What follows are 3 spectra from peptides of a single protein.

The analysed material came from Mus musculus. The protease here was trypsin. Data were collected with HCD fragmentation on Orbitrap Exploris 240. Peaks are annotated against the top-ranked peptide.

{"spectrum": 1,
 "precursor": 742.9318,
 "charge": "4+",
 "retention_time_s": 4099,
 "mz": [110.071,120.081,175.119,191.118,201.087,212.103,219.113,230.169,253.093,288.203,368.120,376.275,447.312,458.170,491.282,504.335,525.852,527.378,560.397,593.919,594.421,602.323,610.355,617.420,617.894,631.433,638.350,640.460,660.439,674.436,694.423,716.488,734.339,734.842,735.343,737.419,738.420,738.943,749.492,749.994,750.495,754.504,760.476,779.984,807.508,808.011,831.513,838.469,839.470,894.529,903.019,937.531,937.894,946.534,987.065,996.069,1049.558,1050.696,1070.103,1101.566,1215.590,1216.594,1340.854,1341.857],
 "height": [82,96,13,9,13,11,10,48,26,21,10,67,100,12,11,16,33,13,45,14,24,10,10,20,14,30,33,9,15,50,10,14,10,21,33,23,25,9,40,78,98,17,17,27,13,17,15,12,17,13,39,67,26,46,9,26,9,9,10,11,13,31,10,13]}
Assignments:
mz,ion
376.275,y1+
447.312,y2+
560.397,y3+
631.433,y4+
760.476,y5+
831.513,y6+
1050.696,b7+
525.852,b7++
617.894,b9++
674.436,b10++
779.984,b12++
903.019,b14++
946.534,b15++
996.069,b16++
1049.558,y18-NH3++
937.531,b15-H2O++
987.065,b16-H2O++
191.118,FA-CO internal
201.087,AE internal
212.103,PN internal
219.113,FA internal
458.170,PNMD internal
120.081,imm F
230.169,tag ion
Rank 1: RILNK(tmt)PVPSLPNMDSVFAEAIAK(tmt)
Match probability: 0.99
Not ruled out: -

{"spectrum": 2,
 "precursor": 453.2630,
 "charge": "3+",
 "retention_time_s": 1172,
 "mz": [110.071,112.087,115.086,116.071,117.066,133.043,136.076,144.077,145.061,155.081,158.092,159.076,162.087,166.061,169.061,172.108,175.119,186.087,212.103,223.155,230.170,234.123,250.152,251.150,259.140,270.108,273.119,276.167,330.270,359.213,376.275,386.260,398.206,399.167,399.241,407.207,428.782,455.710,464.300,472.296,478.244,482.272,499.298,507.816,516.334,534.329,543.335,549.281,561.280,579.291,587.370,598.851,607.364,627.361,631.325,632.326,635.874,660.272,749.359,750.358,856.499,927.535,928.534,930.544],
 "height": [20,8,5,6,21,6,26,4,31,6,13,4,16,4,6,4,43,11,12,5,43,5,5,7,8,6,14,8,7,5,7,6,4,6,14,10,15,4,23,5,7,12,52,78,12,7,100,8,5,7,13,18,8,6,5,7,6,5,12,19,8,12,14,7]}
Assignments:
mz,ion
175.119,y1+
499.298,y4+
250.152,y4++
428.782,y5++
464.300,y6++
507.816,y7++
543.335,y8++
607.364,y9++
635.874,y10++
145.061,b2+
273.119,b3+
158.092,y1-NH3+
482.272,y4-NH3+
534.329,y8-H2O++
598.851,y9-NH3++
627.361,y10-NH3++
117.066,a2+
159.076,AS internal
186.087,GQ internal
212.103,PN internal
516.334,SAK(tmt) internal
587.370,ASAK(tmt) internal
112.087,imm R-NH3
230.170,tag ion
Rank 1: SGQASAK(tmt)PNLR
Match probability: 0.99
Not ruled out: -

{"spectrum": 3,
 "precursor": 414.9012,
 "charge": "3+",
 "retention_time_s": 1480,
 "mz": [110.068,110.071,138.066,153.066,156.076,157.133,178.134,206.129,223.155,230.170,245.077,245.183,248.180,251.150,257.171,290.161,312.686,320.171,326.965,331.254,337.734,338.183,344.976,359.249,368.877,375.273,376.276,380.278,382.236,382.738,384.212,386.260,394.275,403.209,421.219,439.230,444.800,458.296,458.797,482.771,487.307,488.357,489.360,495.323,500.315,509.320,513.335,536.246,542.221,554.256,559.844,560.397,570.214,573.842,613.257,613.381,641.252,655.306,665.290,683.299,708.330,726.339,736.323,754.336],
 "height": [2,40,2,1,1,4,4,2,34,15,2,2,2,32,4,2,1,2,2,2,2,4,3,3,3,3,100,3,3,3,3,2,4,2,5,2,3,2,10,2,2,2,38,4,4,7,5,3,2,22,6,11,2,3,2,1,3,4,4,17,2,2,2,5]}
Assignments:
mz,ion
376.276,y1+
489.360,y2+
245.183,y2++
560.397,y3+
251.150,b2+
338.183,b3+
439.230,b4+
554.256,b5+
683.299,b6+
754.336,b7+
359.249,y1-NH3+
320.171,b3-H2O+
421.219,b4-H2O+
536.246,b5-H2O+
665.290,b6-H2O+
736.323,b7-H2O+
223.155,a2+
655.306,a6+
726.339,a7+
245.077,DE internal
110.071,imm H
230.170,tag ion
Rank 1: HISTDEALK(tmt)
Match probability: 0.99
Not ruled out: -

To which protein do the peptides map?
Peroxisomal bifunctional enzyme (Ehhadh, Q9DBM2).

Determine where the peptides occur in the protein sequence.
HISTDEALK (155-163), RILNKPVPSLPNMDSVFAEAIAK (195-217), SGQASAKPNLR (349-359).

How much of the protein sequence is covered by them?
43 of 718 residues, which is 6%.